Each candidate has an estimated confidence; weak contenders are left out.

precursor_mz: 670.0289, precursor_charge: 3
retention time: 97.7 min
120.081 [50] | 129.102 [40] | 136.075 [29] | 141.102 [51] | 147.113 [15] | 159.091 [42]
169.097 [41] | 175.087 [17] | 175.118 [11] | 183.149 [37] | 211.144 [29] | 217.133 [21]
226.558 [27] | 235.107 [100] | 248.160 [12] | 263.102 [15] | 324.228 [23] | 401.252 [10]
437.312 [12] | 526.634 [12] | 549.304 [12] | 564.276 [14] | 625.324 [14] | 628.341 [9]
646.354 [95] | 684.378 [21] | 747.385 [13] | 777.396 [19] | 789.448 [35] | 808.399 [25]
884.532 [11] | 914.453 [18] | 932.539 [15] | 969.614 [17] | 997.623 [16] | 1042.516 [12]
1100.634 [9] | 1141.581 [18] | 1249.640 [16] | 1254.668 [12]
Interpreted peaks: 147.113 (y1), 248.160 (y2), 549.304 (y5), 646.354 (y6), 777.396 (y7), 914.453 (y8), 1042.516 (y9), 1141.581 (y10), 1254.668 (y11), 684.378 (y12²⁺), 789.448 (y14²⁺), 263.102 (b2), 129.102 (y1-H2O), 628.341 (y6-H2O), 235.107 (a2), 141.102 (int. PA-CO), 169.097 (int. PA), 183.149 (int. PI-CO), 211.144 (int. PI), 324.228 (int. PIL), 437.312 (int. PILL), 120.081 (F immonium)
Peptide: DFPAPILLVQHMPPGFTK 99%
Mods: none
Formula: C96H146N22O23S
Cleavages seen: 12 of 17
Protein's organism: Fervidobacterium pennivorans
Order not shown by the fragments: D1-F2, P3-A4, P5-I6, P14-F16

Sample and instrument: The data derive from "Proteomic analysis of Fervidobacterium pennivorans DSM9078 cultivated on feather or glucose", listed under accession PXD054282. Sample origin: Fervidobacterium pennivorans DSM 9078. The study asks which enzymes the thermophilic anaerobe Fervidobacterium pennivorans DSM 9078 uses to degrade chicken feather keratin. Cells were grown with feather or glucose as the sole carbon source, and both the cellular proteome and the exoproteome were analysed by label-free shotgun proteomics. For digestion, trypsin was used. The instrument in this experiment was Orbitrap Exploris 480.